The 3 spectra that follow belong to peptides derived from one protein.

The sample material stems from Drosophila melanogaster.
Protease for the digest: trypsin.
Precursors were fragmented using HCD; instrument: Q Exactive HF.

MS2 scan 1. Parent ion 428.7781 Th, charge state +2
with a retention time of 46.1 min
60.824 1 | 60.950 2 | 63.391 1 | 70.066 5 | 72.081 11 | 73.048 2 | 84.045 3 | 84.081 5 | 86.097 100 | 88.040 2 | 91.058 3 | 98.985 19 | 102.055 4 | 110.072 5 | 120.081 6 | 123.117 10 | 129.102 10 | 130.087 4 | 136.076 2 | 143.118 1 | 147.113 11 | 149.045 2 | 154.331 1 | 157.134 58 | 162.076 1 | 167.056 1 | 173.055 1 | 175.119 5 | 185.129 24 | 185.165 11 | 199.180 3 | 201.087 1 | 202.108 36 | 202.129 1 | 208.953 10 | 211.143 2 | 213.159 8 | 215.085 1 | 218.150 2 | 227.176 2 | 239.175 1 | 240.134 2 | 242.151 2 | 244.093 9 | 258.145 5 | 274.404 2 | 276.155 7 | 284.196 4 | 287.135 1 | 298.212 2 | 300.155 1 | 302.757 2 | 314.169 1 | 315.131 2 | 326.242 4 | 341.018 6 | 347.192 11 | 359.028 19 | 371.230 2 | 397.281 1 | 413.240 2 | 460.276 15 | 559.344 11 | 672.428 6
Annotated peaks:
ion	m/z
imm V	72.081
imm E-H2O	84.045
imm K-NH3	84.081
imm L/I	86.097
imm E	102.055
y(1)-H2O	129.102
y(1)-NH3	130.087
y(1)	147.113
a(2)	157.134
b(2)	185.129
IV-CO internal	185.165
LI-CO internal	199.180
AE internal	201.087
IV internal	213.159
LI internal	227.176
y(2)-H2O	258.145
y(2)	276.155
VLA internal	284.196
b(3)	298.212
LAE internal	314.169
LIV internal	326.242
y(3)	347.192
b(4)	397.281
VLAE internal	413.240
y(4)	460.276
y(5)	559.344
y(6)	672.428
Match: ALIVLAEK (confidence 99%)

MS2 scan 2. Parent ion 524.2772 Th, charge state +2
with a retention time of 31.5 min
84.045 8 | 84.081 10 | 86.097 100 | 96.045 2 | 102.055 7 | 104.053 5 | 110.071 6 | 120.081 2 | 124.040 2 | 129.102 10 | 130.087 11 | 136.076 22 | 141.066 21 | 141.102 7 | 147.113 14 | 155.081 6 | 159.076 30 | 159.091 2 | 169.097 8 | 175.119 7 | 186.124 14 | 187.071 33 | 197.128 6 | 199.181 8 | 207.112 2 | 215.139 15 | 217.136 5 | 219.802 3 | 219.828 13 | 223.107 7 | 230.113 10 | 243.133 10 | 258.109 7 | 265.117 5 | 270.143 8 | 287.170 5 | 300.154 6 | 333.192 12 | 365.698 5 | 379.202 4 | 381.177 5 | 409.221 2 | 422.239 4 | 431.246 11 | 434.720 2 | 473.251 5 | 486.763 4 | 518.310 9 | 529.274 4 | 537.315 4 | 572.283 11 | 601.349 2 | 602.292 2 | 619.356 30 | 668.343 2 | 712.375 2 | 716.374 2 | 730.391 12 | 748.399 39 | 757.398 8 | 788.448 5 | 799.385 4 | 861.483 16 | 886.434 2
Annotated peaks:
ion	m/z
imm E-H2O	84.045
imm K-NH3	84.081
imm L/I	86.097
imm E	102.055
y(1)-H2O	129.102
y(1)-NH3	130.087
y(1)	147.113
a(2)	159.076
imm W	159.091
b(2)	187.071
EI-CO internal	215.139
EI internal	243.133
TK[Carbamidomethyl] internal	287.170
b(3)	300.154
y(2)	333.192
y(5)-H2O^2	365.698
y(6)-H2O^2	422.239
y(6)^2	431.246
TK[Carbamidomethyl]W internal	473.251
y(7)-H2O^2	486.763
y(3)	518.310
y(4)-H2O	601.349
ETK[Carbamidomethyl]W internal	602.292
y(4)	619.356
y(5)-H2O	730.391
y(5)	748.399
y(6)	861.483
Match: GEIETK[Carbamidomethyl]WK (confidence 90%)

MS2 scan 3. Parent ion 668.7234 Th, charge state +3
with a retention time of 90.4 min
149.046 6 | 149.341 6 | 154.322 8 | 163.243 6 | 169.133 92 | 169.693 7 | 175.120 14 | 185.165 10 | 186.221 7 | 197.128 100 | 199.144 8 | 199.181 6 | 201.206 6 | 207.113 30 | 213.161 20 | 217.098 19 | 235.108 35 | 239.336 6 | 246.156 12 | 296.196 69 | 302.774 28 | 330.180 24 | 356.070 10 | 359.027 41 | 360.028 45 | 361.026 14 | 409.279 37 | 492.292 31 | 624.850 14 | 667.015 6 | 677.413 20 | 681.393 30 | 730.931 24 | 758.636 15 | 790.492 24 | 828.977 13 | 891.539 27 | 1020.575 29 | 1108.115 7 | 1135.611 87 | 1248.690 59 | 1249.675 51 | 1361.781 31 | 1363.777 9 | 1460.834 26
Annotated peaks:
ion	m/z
PV-CO internal	169.133
y(1)	175.120
VL-CO internal	185.165
PV internal	197.128
VV internal	199.144
a(2)	207.113
VL internal	213.161
b(2)-H2O	217.098
b(2)	235.108
y(2)	246.156
PVV internal	296.196
b(3)-H2O	330.180
IPVV internal	409.279
y(4)	492.292
y(10)^2	624.850
y(5)	677.413
y(11)^2	681.393
y(12)^2	730.931
y(6)	790.492
y(14)^2	828.977
y(7)	891.539
y(8)	1020.575
y(9)	1135.611
y(10)	1248.690
y(11)	1361.781
y(12)	1460.834
Match: FSIPVVLLDETLK[Carbamidomethyl]FVAR (confidence 90%)

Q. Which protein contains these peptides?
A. Calcium-transporting ATPase sarcoplasmic/endoplasmic reticulum type (SERCA, P22700).

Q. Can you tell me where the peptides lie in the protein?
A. ALIVLAEK (444-451), GEIETKWK (473-480), FSIPVVLLDETLKFVAR (973-989).

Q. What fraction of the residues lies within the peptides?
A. 33 of 1020 amino acid residues (3%).